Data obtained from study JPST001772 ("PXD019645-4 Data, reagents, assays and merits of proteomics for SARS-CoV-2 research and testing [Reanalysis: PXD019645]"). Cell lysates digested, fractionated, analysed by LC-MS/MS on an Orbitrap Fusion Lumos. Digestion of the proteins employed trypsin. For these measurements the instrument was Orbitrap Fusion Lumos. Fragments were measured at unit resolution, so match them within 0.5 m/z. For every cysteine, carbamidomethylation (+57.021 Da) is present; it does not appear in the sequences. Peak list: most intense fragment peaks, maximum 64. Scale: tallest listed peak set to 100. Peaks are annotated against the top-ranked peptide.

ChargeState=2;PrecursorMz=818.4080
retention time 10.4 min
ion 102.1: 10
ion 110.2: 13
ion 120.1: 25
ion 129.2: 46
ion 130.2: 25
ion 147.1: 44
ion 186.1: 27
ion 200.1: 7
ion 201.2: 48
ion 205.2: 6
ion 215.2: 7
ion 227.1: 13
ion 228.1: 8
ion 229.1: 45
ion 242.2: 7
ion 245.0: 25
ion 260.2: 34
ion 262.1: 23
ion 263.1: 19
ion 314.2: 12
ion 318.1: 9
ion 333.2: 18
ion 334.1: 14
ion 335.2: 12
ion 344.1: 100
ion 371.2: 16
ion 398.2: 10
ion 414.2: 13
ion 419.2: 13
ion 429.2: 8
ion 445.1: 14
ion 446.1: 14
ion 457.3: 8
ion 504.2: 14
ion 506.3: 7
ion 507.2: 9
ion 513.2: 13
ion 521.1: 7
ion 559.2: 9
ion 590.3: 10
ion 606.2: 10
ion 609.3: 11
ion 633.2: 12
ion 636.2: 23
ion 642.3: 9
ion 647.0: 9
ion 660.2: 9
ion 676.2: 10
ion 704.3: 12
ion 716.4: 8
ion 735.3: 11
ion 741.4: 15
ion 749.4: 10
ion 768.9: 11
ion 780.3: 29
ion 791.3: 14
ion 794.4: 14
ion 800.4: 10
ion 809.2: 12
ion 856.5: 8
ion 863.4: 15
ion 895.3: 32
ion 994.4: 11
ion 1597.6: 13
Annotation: 120.1 imm. F, 129.2 y(1)-18, 147.1 y(1), 201.2 a(2), 229.1 b(2), 242.2 y(2)-18, 260.2 y(2), 344.1 b(3), 371.2 y(3)-18 or b(7)(2+), 429.2 a(4), 457.3 b(4), 504.2 y(4), 590.3 y(10)(2+), 633.2 y(5), 642.3 b(6), 647.0 y(11)(2+), 704.3 y(12)(2+), 741.4 b(7), 768.9 y(13)(2+), 780.3 y(6), 809.2 prec-18(2+), 856.5 b(8), 895.3 y(7), 994.4 y(8)
Top candidate: VEDLGKVDFEDEIK - 99%
Formula: C72H114N16O27
Mass error: -1.5 ppm
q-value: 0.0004
Order not shown by the fragments: G5-K6, D11-E12